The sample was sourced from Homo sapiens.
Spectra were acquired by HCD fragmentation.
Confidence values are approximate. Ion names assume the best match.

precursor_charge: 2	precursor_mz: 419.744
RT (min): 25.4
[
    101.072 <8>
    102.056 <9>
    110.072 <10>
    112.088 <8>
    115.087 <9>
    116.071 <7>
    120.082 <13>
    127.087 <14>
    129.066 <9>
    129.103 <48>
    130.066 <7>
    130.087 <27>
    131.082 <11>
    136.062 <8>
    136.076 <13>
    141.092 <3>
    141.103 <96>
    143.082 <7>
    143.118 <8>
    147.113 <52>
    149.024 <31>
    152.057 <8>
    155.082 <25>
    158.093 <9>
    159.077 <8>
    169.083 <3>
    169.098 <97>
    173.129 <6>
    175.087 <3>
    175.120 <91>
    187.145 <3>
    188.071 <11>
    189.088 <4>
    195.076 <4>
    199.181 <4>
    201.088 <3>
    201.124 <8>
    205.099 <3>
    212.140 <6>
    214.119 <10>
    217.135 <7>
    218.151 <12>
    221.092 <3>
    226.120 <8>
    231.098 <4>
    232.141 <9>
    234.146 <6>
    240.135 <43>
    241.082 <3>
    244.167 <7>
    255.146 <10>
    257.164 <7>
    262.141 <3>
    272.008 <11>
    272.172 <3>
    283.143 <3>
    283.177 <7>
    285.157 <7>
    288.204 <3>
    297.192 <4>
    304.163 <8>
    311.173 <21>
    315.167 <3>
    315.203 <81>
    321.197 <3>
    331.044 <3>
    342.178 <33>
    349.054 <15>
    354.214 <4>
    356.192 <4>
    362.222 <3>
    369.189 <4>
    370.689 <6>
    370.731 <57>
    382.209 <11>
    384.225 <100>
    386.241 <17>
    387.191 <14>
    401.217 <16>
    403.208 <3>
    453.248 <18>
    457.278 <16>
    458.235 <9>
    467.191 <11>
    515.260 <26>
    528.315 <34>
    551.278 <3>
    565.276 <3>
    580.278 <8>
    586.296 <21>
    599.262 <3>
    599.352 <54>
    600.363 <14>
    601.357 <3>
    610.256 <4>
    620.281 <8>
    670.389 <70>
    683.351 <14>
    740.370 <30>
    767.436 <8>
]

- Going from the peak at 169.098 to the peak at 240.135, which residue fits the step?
  With a residue mass of 71.037, alanine (A) matches the gap of 71.037.

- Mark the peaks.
  y1 +K	147.113
y2 +A	218.151
y3 +P	315.203
y4 +A	386.241
y5 +A	457.278
y6 +A	528.315
y7 +A	599.352
y8 +A	670.389
y9 +P	767.436
y9++	384.225
b2 +AP	169.098
b3 +A	240.135
b4 +A	311.173
b5 +A	382.209
b6 +A	453.248
y1-H2O	129.103
y1-NH3	130.087
y2-NH3	201.124
y3-H2O	297.192
a2	141.103
a3	212.140
a4	283.177
a5	354.214
internal AA-CO	115.087
internal AA	143.082
internal AAA	214.119
internal AAAA	285.157

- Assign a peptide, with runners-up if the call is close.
  APAAAAAPAK, probability 0.99

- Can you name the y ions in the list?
  y1, y2, y3, y4, y5, y6, y7, y8 and y9.

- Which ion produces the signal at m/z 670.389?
  m/z 670.389 is identified as y8, representing the last 8 residues (AAAAAPAK), charge 1+.

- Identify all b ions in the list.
  b2, b3, b4, b5 and b6.